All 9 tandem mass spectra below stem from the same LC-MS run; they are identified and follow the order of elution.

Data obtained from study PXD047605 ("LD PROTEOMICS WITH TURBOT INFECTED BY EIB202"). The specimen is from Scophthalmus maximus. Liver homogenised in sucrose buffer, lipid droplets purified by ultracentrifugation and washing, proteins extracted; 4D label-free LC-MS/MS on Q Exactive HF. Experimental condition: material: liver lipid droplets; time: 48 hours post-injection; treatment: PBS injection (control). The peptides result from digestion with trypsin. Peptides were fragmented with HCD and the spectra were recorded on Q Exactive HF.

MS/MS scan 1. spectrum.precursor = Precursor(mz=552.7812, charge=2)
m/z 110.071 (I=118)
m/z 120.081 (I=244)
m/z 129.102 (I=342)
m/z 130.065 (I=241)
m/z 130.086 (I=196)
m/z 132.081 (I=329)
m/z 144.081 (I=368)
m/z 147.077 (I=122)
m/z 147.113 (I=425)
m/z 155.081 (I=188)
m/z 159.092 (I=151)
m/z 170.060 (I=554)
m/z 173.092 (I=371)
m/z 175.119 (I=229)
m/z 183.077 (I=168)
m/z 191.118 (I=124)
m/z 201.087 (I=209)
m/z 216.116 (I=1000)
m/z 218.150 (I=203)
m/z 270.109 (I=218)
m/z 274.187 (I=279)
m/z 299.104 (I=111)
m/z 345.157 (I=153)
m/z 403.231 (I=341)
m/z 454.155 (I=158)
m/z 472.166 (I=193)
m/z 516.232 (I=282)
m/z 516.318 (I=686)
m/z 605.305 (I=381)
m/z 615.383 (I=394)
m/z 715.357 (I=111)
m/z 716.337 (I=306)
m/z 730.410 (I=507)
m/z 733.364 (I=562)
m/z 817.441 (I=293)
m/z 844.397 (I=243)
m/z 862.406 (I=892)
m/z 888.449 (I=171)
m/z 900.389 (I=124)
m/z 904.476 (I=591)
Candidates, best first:
- EASSDVIEVR	confident, 99%
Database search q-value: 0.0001
Labelled peaks: y4 516.318, y8 904.476, y6 730.410, y5 615.383, a2 173.092, y3 403.231, y7 817.441, y2 274.187, y1 175.119, b3-18 270.109, b2 201.087, b5-18 472.166, b2-18 183.077

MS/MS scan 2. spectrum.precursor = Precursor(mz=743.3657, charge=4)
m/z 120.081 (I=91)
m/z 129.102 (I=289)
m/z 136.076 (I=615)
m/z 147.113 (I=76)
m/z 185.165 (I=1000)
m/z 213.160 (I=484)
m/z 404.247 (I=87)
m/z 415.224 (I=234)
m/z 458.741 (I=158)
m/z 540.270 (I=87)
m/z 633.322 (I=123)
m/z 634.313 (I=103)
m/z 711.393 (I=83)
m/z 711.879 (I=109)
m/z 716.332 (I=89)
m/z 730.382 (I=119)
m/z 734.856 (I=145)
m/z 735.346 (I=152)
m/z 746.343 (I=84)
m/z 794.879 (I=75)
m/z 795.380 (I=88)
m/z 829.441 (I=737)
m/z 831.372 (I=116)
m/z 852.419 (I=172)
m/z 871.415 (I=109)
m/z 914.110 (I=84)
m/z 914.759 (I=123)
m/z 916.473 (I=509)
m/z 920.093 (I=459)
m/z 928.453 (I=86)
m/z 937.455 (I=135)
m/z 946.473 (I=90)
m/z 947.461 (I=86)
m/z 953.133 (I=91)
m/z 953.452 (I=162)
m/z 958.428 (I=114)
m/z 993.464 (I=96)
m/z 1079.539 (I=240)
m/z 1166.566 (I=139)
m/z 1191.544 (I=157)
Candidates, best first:
- IVFTKPHYTATAEEDTSYSPVNDKEK	probable, 90%
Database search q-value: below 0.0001
Labelled peaks: a2 185.165, y7 829.441, Y immonium 136.076, y8 916.473, b2 213.160, y24^3 920.093, y1-18 129.102, y9 1079.539, y7^2 415.224, b15^2 852.419, y8^2 458.741, y21^2 1191.544, y10 1166.566, b17-18^2 937.455, y5 633.322, b13^2 730.382, y11^2 634.313, F immonium 120.081, y25^3 953.133, y9^2 540.270, y3 404.247, y1 147.113

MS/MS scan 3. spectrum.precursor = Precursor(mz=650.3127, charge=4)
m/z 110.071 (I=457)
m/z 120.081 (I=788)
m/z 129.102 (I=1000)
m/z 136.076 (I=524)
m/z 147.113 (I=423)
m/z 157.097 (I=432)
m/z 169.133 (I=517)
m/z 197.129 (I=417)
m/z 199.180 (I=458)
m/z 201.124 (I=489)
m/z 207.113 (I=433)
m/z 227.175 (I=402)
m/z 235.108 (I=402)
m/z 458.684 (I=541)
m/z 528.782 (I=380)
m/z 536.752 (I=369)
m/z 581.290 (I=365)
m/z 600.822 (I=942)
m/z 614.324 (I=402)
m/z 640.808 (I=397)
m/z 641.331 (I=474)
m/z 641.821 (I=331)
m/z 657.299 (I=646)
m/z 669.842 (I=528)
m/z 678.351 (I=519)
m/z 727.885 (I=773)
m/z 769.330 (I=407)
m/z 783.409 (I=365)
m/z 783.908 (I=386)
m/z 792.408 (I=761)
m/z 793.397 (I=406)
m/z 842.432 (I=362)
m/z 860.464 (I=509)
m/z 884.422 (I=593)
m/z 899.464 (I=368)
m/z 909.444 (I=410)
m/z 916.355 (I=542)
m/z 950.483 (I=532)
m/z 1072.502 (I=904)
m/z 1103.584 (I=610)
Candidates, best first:
- TWHESQM(+15.99)VEVQTQVSHNTEALK	probable, 90%
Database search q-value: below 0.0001
Labelled peaks: y1-18 129.102, y13^2 727.885, y14^2 792.408, b7 916.355, b7^2 458.684, y12-17^2 669.842, y12^2 678.351, H immonium 110.071, y1 147.113, b6 769.330, y11^2 614.324, y14-18^2 isotope 783.908, y8 899.464, y14-18^2 783.409

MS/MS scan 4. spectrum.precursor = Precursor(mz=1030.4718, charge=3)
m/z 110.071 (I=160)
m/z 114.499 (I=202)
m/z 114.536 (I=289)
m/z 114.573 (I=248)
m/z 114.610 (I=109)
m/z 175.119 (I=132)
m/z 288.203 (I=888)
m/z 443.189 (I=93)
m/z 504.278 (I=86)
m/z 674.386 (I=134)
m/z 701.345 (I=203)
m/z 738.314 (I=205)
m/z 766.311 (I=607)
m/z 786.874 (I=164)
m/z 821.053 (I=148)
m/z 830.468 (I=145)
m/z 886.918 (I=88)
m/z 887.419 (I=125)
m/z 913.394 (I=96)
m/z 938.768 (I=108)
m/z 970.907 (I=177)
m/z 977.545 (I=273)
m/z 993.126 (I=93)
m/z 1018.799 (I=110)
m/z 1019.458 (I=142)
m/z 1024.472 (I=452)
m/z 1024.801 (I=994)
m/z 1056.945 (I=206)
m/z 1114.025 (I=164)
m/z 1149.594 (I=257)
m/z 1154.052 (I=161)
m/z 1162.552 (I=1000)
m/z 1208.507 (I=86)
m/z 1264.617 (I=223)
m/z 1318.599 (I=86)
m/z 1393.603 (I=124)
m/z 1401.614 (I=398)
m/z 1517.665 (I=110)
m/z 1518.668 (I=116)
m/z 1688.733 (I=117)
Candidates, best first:
- (+42.01)-ANNTADHPPGNSVAEGNHDGDFGVAVTDLR	probable, 90%
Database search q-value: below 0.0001
Labelled peaks: y23^2 1162.552, parent-17^3 1024.801, y2 288.203, b7 766.311, parent-18^3 1024.472, b28^2 1401.614, y9 977.545, y11 1149.594, y12 1264.617, b21^2 1056.945, a7 738.314, y13^2 701.345, b19^2 970.907, y15^2 786.874, y22^2 1114.025, y23-17^2 1154.052, H immonium 110.071, y8 830.468, y6 674.386, y1 175.119, y17^2 isotope 887.419, b17 1688.733, b15 isotope 1518.668, b15 1517.665, b18^2 913.394, b4 443.189, y17^2 886.918, b24^2 1208.507, y4 504.278

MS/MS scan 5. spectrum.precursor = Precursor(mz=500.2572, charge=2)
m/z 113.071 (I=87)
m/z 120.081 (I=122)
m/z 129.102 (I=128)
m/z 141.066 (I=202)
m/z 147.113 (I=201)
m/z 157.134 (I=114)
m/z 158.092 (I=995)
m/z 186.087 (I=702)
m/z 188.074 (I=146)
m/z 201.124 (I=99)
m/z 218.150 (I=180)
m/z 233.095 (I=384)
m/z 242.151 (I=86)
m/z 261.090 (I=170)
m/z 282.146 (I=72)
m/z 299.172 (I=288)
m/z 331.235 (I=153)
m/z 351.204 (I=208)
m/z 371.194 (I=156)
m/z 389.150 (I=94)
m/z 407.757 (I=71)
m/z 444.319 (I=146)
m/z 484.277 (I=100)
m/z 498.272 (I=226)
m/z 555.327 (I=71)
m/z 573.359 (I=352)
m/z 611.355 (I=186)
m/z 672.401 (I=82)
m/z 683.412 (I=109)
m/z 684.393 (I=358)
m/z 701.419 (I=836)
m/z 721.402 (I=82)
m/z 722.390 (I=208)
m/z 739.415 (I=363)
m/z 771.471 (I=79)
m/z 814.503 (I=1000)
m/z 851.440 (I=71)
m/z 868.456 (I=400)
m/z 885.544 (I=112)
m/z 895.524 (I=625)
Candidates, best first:
- MEQLFGFK	probable, 90%
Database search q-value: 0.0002
Labelled peaks: y7 868.456, a2 233.095, y6 739.415, y4 498.272, y6-17 722.390, y3 351.204, y1 147.113, y5 611.355, b2 261.090, int(EQL) 371.194, y1-18 129.102, F immonium 120.081, b3 389.150
Likely interfering peptide: NALQELLAK [z=2] - b2 186.087, y2 218.150, b3 299.172, y3 331.235, y4 444.319, y5 573.359, y6 701.419, y7 814.503, y8 885.544

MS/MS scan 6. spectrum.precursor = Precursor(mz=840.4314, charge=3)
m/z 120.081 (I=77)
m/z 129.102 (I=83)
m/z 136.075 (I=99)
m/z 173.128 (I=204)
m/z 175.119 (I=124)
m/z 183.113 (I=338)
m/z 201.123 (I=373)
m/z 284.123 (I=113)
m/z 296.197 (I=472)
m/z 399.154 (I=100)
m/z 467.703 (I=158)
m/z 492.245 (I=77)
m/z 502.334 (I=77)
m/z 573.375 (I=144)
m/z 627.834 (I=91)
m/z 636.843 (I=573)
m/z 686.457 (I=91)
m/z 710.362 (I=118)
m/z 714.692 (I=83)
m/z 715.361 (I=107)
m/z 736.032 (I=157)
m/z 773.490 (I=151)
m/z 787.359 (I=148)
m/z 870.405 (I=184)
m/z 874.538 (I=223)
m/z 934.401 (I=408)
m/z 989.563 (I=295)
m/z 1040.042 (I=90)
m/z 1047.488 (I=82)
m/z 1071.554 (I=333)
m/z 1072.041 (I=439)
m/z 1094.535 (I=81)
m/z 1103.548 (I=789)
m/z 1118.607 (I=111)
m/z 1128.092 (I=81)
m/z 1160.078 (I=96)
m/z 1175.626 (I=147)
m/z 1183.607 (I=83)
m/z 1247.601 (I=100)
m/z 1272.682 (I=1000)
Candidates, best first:
- VTLPADKEM(+15.99)VM(+15.99)PGEDTSLALTLR	confident, 99%
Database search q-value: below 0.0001
Labelled peaks: y12 1272.682, y20^2 1103.548, y12^2 636.843, b3-18 296.197, b2 201.123, b2-18 183.113, y9 989.563, y8 874.538, a2 173.128, y20^3 736.032, y7 773.490, y11 1175.626, y5 573.375, y1 175.119, y13^2 710.362, int(PAD) 284.123, y10 1118.607, int(PGED) 399.154, b11 1247.601, y21^2 1160.078, y12-18^2 627.834, y6 686.457, b11-64 1183.607, y21-64^2 1128.092, y20-18^2 1094.535, y4 502.334, b9-18^2 492.245

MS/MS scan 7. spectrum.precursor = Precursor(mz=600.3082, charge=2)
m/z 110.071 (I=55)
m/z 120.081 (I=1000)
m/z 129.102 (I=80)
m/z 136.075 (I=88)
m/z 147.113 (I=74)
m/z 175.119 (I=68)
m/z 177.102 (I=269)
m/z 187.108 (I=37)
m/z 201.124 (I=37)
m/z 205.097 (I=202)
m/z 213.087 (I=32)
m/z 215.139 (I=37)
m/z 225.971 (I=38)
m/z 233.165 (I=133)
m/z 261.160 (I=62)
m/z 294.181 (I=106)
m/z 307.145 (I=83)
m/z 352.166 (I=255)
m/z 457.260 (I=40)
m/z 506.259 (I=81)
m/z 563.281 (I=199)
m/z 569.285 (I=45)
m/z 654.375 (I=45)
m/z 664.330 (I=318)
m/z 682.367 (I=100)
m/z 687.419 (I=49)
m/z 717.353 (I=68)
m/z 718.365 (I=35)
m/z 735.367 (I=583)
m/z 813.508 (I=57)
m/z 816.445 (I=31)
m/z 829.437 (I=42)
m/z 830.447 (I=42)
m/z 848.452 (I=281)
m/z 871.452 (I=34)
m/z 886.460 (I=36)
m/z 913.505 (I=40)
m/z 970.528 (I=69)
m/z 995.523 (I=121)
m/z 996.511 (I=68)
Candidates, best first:
- GFFLATGPDFK	confident, 99%
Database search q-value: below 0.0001 | Protein's organism: Scophthalmus maximus
Labelled peaks: F immonium 120.081, y7 735.367, y6 664.330, y8 848.452, a2 177.102, b3 352.166, b2 205.097, y5 563.281, int(FL-28) 233.165, y9 995.523, y2 294.181, y4 506.259, y1-18 129.102, y1 147.113, y7-18 717.353, int(FL) 261.160, y8-18 830.447, int(PD) 213.087
Likely interfering peptide: REPWLFGPENTALIR [z=3] - y1 175.119, b4 569.285, b5 682.367, y6 687.419, b6 829.437, b7 886.460, y8 913.505, y9 970.528

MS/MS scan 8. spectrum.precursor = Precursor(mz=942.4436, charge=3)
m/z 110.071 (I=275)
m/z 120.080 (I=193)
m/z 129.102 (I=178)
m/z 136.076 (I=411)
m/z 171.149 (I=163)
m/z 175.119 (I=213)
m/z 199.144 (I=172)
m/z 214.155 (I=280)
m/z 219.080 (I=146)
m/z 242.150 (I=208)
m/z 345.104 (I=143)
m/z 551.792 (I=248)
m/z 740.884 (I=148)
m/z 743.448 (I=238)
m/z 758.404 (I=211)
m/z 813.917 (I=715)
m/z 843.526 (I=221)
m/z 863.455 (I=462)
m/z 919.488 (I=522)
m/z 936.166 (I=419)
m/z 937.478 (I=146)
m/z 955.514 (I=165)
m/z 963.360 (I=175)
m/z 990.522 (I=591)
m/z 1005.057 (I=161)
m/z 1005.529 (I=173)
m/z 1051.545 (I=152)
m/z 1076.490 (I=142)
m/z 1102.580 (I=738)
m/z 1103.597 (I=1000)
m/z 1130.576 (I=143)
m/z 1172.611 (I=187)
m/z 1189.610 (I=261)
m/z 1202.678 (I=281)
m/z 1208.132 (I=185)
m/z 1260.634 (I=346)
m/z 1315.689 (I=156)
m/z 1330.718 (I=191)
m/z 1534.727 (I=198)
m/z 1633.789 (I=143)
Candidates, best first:
- QLYDC(+57.02)NWIVVNC(+57.02)ASPGNYFHVLR	probable, 90%
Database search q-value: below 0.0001
Labelled peaks: y9 1102.580, Y immonium 136.076, a2 214.155, H immonium 110.071, y10 1189.610, y9^2 551.792, y1 175.119, b2 242.150, y13 1534.727, F immonium 120.080, b7-17 963.360, y8 1005.529, y14 1633.789

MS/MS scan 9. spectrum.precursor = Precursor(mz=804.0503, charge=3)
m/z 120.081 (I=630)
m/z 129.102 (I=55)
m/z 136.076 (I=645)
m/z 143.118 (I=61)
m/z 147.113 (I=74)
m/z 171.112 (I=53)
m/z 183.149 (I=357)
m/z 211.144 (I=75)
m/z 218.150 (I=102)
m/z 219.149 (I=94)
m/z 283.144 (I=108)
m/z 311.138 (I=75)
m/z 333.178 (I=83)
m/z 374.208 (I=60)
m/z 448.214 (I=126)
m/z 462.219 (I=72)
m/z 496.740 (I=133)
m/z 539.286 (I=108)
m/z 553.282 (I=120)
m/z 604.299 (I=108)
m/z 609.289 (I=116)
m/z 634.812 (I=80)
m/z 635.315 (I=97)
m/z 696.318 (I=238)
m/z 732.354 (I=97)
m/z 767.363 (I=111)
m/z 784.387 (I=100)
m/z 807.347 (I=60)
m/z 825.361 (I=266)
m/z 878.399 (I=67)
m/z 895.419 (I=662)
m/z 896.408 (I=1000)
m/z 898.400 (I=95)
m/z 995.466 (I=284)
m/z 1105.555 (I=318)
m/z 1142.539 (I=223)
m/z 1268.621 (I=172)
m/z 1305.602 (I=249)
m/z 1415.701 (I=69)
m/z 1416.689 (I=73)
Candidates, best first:
- YPITEYQPIYFVAESFEDAK	probable, 85%
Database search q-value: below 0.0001
Labelled peaks: y8 896.408, b7 895.419, Y immonium 136.076, F immonium 120.081, int(PI-28) 183.149, b9 1105.555, y9 995.466, y7 825.361, y11 1305.602, y6 696.318, y10 1142.539, b10 1268.621, y5 609.289, b6 767.363, int(YF-28) 283.144, b5 604.299, y2 218.150, int(PITEYQ) 732.354, y3 333.178, int(YF) 311.138, int(PI) 211.144, y1 147.113, y4 462.219, b11 1415.701, b7-17 878.399, int(VA-28) 143.118, b3 374.208, y7-18 807.347, y1-18 129.102, int(VA) 171.112